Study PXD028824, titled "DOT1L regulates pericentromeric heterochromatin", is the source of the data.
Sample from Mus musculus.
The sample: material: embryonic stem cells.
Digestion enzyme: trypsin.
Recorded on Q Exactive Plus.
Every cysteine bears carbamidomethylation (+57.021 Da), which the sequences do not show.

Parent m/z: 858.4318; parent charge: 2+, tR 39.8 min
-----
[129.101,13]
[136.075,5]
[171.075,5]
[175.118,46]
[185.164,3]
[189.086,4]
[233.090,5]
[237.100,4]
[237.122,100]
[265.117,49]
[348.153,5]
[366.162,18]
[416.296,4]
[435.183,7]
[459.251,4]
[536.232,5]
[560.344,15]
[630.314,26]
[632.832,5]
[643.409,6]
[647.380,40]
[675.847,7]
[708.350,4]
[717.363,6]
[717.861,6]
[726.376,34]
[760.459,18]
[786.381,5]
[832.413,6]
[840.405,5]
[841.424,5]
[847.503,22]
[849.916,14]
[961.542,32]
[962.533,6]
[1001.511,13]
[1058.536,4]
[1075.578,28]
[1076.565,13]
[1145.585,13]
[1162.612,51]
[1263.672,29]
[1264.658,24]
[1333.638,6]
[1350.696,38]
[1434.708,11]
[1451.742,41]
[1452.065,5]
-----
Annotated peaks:
175.118: y1+
416.296: y3+
560.344: y5+
647.380: y6+
760.459: y7+
847.503: y8+
961.542: y9+
1075.578: y10+
1162.612: y11+
1263.672: y12+
1350.696: y13+
675.847: y13++
1451.742: y14+
726.376: y14++
265.117: b2+
366.162: b3+
1145.585: y11-NH3+
1434.708: y14-NH3+
717.363: y14-H2O++
717.861: y14-NH3++
348.153: b3-H2O+
435.183: b4-H2O+
536.232: b5-H2O+
237.122: a2+
849.916: p-NH3++
171.075: internal TS-H2O
189.086: internal TS
136.075: Imm-Y
Plausible peptides:
  TYTSTSNNSISGSLKR 99%
Molecular formula: C70H118N22O28 | Precursor mass error: +0.3 ppm | Backbone bonds with an ion: 12 of 15 | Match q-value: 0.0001 | Protein match: Protein AF-10 (Mllt10, O54826) | Residues: 266-281 | Precursor neutral mass: 1714.849 Da | Order taken from the database: T1-Y2, G12-S13, L14-K15